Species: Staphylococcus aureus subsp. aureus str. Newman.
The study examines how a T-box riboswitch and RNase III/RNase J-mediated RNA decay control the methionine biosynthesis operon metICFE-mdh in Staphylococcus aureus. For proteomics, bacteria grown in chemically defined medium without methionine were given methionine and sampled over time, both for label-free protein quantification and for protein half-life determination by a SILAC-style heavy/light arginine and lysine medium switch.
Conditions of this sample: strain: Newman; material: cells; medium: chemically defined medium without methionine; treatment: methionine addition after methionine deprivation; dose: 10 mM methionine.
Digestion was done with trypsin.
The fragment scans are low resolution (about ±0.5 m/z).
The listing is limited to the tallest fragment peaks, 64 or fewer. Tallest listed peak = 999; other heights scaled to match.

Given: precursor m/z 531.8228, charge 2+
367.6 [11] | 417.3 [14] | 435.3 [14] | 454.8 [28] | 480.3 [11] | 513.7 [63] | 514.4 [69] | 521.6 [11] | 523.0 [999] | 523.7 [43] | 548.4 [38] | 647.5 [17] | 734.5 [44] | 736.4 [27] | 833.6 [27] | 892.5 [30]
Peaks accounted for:
435.3 → y3 +NR[Label:13C(6)15N(4)]K[Label:13C(6)15N(2)]
548.4 → y4 +L
734.5 → y6 +SV
833.6 → y7 +V
454.8 → b8++
417.3 → y3-H2O
523.0 → precursor-H2O++
Top candidate: QTVSVLNR[Label:13C(6)15N(4)]K[Label:13C(6)15N(2)], 99%
Modified residues: a heavy SILAC label on R8 and a heavy SILAC label on K9; Calculated mass: 1061.6312 Da; Intensity explained: 81%; Bonds covered: 5 of 8; Organism: Staphylococcus aureus; Residues the ladder does not order: Q1-T2, S4-V5, N7-R8